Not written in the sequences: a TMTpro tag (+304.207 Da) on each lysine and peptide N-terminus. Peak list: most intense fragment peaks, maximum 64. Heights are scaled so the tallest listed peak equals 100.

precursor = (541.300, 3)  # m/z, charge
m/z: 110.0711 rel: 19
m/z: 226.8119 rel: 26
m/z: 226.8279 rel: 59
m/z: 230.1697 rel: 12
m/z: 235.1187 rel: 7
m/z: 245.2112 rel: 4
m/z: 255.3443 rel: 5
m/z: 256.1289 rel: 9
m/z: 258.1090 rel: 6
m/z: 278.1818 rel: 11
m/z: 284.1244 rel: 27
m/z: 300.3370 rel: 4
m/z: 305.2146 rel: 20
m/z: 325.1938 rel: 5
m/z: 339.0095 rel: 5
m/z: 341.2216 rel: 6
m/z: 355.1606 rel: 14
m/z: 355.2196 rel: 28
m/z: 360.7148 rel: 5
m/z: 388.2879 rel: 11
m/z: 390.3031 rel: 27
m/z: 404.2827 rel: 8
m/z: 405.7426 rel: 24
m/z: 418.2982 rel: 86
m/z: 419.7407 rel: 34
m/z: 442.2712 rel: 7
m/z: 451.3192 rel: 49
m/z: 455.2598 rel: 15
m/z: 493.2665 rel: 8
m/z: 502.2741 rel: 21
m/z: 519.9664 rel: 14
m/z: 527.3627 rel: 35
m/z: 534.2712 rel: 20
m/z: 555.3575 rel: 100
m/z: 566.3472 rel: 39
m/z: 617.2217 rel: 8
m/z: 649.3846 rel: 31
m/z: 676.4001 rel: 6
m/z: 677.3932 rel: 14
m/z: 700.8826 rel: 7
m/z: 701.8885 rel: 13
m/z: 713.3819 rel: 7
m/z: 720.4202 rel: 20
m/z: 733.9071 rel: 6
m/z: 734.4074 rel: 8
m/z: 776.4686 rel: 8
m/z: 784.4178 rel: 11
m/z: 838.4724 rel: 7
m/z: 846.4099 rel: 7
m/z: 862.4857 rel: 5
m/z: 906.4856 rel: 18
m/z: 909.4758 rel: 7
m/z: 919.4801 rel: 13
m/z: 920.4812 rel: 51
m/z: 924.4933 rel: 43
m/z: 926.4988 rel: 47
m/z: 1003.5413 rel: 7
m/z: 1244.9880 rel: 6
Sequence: IHPGEAM(+15.99)DK [high]
Mods: oxidation on M7 | Theoretical neutral mass: 1620.8791 Da | Explained intensity: 61% | Bond coverage: 7 of 8 | Measured neutral mass: 1620.878 Da | Order not fixed by the main ion series: P3-G4
Assignments:
imm(H) 110.0711
internal HP 235.1187
internal GEA 258.1090
b2^2 278.1818
internal PGE 284.1244
intact tag 305.2146
internal PGEA 355.1606
b4^2 355.2196
a1 390.3031
b1 418.2982
b5^2 419.7407
y1 451.3192
b6^2 455.2598
y7-64^2 502.2741
prec-64^3 519.9664
a2 527.3627
y7^2 534.2712
b2 555.3575
y2 566.3472
internal PGEAM(+15.99)D 617.2217
y3-64 649.3846
y3 713.3819
y4-64 720.4202
y4 784.4178
b5 838.4724
y6-64 906.4856
y7-64 1003.5413

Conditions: Enzymatic digestion was performed using trypsin. Data were collected on Orbitrap Fusion Lumos.